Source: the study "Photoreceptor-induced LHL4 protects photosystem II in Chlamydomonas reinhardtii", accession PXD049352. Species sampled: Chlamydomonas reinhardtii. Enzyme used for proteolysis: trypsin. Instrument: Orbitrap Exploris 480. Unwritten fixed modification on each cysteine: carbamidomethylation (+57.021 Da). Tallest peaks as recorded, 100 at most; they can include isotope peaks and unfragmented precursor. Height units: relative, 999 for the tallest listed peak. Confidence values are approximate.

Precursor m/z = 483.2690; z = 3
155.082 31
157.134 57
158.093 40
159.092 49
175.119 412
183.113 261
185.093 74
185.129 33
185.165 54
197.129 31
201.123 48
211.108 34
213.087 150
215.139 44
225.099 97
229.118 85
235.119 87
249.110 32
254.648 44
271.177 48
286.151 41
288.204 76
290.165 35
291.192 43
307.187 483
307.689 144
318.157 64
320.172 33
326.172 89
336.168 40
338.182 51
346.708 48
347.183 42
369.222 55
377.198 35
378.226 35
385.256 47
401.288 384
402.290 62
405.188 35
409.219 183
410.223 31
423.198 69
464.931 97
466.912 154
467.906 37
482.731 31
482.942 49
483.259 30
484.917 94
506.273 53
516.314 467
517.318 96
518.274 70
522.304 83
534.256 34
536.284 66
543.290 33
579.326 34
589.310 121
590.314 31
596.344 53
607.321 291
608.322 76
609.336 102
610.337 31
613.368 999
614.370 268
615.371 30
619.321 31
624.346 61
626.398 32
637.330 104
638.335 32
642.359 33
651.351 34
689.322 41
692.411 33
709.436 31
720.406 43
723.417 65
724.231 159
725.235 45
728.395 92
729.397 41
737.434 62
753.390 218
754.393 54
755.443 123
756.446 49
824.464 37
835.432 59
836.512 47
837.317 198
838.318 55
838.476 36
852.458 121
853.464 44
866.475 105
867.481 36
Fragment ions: 175.119 y1, 288.204 y2, 401.288 y3, 516.314 y4, 613.368 y5, 307.187 y5^2, 728.395 y6, 336.168 b3, 423.198 b4, 536.284 b5, 607.321 b6, 720.406 b7, 835.432 b8, 158.093 y1-NH3, 271.177 y2-NH3, 596.344 y5-NH3, 318.157 b3-H2O, 405.188 b4-H2O, 518.274 b5-H2O, 589.310 b6-H2O, 579.326 a6, 692.411 a7, 157.134 internal IA-CO, 183.113 internal SI-H2O, 185.093 internal DP-CO, 185.129 internal IA, 201.123 internal SI, 213.087 internal DP, 225.099 internal HS, 229.118 internal LD, 235.119 internal PH, 320.172 internal HSI-H2O, 326.172 internal LDP, 338.182 internal HSI, 409.219 internal HSIA, 506.273 internal PHSIA, 307.689 y5^2 iso1, 402.290 y3 iso1, 410.223 internal HSIA iso1, 517.318 y4 iso1, 590.314 b6-H2O iso1, 608.322 b6 iso1, 614.370 y5 iso1, 615.371 y5 iso2, 729.397 y6 iso1
Peptide candidates:
- TPHSIALDPDLIR (0.99)
Formula: C64H106N18O20
Precursor mass error: +1.4 ppm
Bonds covered: 10 of 12
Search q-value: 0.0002
Residues the ladder does not order: T1-H3